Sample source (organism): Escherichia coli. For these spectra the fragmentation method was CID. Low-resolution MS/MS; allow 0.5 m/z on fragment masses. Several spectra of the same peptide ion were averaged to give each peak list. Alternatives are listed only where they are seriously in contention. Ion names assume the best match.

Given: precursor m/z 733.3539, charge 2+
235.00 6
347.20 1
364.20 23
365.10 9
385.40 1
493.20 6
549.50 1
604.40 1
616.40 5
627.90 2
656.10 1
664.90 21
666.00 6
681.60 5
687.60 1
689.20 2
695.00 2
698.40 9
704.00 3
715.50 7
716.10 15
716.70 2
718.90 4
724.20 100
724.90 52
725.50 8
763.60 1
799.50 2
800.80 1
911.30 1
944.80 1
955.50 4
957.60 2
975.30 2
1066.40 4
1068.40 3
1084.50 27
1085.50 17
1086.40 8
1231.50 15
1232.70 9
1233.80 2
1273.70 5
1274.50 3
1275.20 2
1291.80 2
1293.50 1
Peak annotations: 799.50: y6+ | 955.50: y8+ | 1084.50: y9+ | 1231.50: y10+ | 616.40: y10++ | 664.90: y11++ | 235.00: b2+ | 1066.40: y9-H2O+ | 364.20: b3-H2O+ | 493.20: b4-H2O+ | 1273.70: b11-H2O+ | 724.20: prec-H2O++ | 1085.50: y9+ isotope | 1232.70: y10+ isotope
Peptide candidates: {"HPFEGVLHNMER": "near certain, 99%"}
Modified residues: none; Molecular formula: C64H96N20O18S; Calculated mass: 1464.6932 Da; Intensity explained: 59%; Bond coverage: 5 of 11; Residues whose order the peaks leave open: G5-V6, L7-R12